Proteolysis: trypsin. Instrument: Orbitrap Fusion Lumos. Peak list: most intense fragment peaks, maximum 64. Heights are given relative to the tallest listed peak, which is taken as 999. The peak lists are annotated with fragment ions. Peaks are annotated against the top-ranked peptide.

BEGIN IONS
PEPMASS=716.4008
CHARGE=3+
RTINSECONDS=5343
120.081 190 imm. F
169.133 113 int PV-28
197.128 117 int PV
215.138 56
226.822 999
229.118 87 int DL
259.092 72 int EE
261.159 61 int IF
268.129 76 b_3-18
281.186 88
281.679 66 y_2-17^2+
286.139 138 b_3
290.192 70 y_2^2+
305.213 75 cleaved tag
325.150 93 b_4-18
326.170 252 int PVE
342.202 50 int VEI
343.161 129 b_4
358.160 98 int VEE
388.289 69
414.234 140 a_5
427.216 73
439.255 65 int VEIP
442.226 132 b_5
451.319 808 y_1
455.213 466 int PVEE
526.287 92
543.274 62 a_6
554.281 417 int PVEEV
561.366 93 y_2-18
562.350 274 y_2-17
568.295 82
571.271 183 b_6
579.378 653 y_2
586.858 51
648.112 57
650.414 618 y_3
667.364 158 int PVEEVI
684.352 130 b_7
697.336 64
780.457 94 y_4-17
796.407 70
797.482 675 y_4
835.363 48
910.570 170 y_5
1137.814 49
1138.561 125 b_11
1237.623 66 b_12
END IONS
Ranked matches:
1) GDLGVEIPVEEVIFAQK[TMTpro] 0.99
Modifications: a TMTpro tag on K17; Chemical formula: C92[13C]7H160N20[15N]2O30; Monoisotopic mass: 2146.1846 Da; Intensity explained: 80%; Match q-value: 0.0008